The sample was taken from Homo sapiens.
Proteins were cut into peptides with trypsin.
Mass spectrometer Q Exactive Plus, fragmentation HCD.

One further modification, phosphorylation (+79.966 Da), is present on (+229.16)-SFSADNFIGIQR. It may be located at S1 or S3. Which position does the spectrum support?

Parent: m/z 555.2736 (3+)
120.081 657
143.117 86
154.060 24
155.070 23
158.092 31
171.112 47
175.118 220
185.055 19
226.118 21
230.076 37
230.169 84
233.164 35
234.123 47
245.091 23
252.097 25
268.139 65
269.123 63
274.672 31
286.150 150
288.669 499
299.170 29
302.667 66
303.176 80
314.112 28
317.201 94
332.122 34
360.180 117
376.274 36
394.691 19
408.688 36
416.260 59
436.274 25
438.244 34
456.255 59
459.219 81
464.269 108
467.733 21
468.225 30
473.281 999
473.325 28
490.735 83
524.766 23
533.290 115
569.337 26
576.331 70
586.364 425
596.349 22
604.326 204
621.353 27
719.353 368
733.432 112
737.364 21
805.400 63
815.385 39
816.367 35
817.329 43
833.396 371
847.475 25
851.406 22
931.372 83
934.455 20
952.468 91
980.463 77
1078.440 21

Site = S3; peptide = (+229.16)-SFS(+79.97)ADNFIGIQR. Ion evidence (b1 at 317.201 and b2 at 464.269) fits S3, not S1.

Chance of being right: 0.99
Identified fragments: Imm-F (120.081) | int IG-CO (143.117) | y1-NH3 (158.092) | int IG (171.112) | y1 (175.118) | int DN (230.076) | cleaved tag (230.169) | y2-NH3 (286.150) | int GIQ (299.170) | y2 (303.176) | b1 (317.201) | y3 (416.260) | a2 (436.274) | y4-NH3 (456.255) | b2 (464.269) | y4 (473.281) | b3-H3PO4 (533.290) | y5-NH3 (569.337) | y5 (586.364) | b4-H3PO4 (604.326) | b5-H3PO4 (719.353) | y6 (733.432) | b5 (817.329) | b6-H3PO4 (833.396) | y7 (847.475) | b6 (931.372) | b7-H3PO4 (980.463) | b7 (1078.440)